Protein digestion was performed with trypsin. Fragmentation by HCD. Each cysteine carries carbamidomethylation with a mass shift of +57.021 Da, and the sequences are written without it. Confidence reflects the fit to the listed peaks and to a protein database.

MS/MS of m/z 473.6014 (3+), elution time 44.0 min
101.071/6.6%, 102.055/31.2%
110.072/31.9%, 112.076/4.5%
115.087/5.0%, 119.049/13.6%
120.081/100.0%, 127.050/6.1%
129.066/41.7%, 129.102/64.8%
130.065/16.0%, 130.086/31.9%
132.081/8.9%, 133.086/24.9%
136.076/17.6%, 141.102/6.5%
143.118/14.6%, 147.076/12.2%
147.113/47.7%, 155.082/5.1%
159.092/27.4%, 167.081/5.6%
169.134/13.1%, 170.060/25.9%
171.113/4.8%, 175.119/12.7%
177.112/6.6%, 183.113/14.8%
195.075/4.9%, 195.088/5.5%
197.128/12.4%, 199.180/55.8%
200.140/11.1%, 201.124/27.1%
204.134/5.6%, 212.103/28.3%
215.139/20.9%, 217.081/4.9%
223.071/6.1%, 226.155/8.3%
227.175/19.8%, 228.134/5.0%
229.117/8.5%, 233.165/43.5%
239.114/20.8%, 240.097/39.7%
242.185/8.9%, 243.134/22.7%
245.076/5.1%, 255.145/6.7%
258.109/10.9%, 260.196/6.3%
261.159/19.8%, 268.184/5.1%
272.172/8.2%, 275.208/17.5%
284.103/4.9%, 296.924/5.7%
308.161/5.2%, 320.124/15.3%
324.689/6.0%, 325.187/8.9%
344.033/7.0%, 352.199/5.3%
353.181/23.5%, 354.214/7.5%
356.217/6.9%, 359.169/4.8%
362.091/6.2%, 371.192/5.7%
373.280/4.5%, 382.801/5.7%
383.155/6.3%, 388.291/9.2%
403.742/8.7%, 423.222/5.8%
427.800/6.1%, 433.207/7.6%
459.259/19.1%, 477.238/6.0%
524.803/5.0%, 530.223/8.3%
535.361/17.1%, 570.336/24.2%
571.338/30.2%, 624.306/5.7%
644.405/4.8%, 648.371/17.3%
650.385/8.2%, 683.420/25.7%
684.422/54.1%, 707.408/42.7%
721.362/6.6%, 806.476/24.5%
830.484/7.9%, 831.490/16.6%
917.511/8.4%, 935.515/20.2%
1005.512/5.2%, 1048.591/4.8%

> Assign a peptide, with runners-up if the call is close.
EQLLEVGDFLKK, probability 99%

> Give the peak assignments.
Imm-F = 120.08, y1-H2O+ = 129.10, y1+ = 147.11, y6+ = 707.41, b2-H2O+ = 240.10, y1-NH3+ = 130.09, a1+ = 102.06, y7+ = 806.48, b3-H2O+ = 353.18, y8+ = 935.52, y8-H2O++ = 459.26, y2+ = 275.21, y4+ = 535.36, internal GDF = 320.12, b2+ = 258.11, y3+ = 388.29, y7++ = 403.74, y8-H2O+ = 917.51, y5+ = 650.39, internal GDFL = 433.21, y6++ = 354.21, internal LLE = 356.22, Imm-Q = 101.07, b3+ = 371.19, y4++ = 268.18, y9++ = 524.80, y9+ = 1048.59

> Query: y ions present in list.
y1, y2, y3, y4, y5, y6, y7, y8 and y9.